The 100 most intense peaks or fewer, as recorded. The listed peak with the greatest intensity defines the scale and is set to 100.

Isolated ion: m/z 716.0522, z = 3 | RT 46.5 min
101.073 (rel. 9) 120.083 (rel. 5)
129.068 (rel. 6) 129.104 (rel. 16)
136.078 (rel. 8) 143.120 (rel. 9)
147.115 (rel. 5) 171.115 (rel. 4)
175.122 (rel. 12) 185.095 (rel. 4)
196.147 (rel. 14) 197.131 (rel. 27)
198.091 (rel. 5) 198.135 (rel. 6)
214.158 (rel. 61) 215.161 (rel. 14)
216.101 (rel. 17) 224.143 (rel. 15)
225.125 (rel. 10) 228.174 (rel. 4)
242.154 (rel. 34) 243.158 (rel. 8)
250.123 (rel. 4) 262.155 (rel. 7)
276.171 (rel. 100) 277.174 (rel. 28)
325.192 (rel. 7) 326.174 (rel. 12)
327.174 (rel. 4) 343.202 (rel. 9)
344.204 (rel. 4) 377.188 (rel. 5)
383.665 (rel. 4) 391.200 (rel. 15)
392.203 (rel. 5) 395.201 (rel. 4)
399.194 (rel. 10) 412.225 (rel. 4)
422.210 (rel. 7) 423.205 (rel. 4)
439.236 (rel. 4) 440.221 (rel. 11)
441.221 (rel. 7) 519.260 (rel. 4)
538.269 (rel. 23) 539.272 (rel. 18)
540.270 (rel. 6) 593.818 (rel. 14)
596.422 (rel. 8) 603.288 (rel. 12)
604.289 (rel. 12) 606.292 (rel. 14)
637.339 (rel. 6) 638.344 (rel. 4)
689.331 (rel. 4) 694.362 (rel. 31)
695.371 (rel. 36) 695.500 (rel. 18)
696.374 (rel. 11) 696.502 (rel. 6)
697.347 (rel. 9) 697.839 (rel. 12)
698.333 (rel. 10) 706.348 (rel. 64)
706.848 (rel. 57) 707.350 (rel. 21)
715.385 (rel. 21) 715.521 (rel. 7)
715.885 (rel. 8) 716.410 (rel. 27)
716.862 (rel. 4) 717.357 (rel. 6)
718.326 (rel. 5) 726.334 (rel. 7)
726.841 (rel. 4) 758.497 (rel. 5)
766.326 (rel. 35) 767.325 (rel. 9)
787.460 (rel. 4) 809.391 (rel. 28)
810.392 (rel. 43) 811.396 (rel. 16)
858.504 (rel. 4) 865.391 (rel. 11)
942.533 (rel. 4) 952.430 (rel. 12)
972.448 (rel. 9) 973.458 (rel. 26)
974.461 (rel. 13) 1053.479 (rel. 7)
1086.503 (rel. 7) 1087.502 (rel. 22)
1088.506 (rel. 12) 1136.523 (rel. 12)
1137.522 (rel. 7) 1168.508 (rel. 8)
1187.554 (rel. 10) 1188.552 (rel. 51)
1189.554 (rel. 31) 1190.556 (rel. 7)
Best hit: VKLIAAVPSVDTSVC(cam)SQESR
Chance of being right: 90%
Alternatives: none found
Formula: C90H156N26O32S | Mass error: +11.5 ppm | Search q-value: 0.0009 | Order taken from the database: V1-K2, L3-A6, P8-V10
Annotation: 175.122 y1; 262.155 y2; 391.200 y3; 519.260 y4; 606.292 y5; 766.326 y6; 383.665 y6++; 865.391 y7; 952.430 y8; 1053.479 y9; 1168.508 y10; 726.334 y13++; 228.174 b2; 596.422 b6; 101.073 imm(Q); 392.203 y3 M+1; 726.841 y13++ M+1; 767.325 y6 M+1
Another precursor seems to contribute: QLTNYDGVFDTR (2+, m/z 714.85): 242.154 b2; 276.171 y2; 343.202 b3; 538.269 y4; 637.339 y5; 694.362 y6; 809.391 y7; 1086.503 y9; 1187.554 y10

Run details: Recorded for this sample: material: bacterial cells; medium: meat simulation medium; time: exponential growth phase. Peptides were produced with trypsin as the protease. The mass spectrometer used was Q Exactive HF-X, with HCD as the fragmentation method.